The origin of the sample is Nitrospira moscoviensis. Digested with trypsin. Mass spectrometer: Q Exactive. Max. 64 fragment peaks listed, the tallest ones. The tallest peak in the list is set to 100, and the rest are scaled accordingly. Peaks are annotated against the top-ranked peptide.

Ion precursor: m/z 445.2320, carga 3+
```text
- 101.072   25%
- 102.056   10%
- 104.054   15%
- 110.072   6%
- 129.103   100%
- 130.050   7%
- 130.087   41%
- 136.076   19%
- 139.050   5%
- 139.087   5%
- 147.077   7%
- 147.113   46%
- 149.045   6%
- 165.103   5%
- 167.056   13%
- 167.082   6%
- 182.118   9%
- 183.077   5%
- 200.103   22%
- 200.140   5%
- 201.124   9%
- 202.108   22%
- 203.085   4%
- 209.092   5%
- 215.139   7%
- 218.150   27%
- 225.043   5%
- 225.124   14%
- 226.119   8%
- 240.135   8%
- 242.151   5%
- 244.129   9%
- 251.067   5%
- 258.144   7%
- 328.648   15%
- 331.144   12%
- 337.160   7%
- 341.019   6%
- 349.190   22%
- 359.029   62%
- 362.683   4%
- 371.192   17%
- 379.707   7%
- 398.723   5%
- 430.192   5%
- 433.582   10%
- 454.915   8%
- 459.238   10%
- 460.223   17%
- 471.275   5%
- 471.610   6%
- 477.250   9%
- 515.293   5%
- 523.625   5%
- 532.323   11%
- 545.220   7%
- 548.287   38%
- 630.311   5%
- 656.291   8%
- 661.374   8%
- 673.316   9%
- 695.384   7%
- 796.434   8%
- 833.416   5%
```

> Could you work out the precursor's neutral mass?
1332.674 Da, obtained as 3 × (m/z − 1.00728).

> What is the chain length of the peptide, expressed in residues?
Residue count: 12.

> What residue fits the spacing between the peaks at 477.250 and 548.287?
The observed gap, 71.037, agrees with the residue mass of alanine (A), 71.037.

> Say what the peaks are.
{"101.072": "immonium Q", "102.056": "immonium E", "104.054": "immonium M", "129.103": "y(1)-H2O", "130.087": "y(1)-NH3", "147.113": "y(1)", "200.140": "y(2)-H2O", "201.124": "y(2)-NH3", "218.150": "y(2)", "226.119": "b(2)-H2O", "244.129": "b(2)", "328.648": "b(6)-NH3^2", "331.144": "internal-AQM", "337.160": "b(6)^2", "349.190": "y(3)", "430.192": "internal-DKEG", "459.238": "y(4)-H2O", "460.223": "y(4)-NH3", "477.250": "y(4)", "548.287": "y(5)", "656.291": "b(6)-NH3", "661.374": "y(6)", "673.316": "b(6)", "833.416": "y(8)"}

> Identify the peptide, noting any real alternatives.
- KDKEGDIAQMAK | 99%

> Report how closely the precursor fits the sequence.
That is an error of +2.6 ppm, since the calculated m/z is 445.2309.

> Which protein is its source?
PepSY domain-containing protein (NITMOv2_3764, A0A0K2GGR9), residues 28 to 39.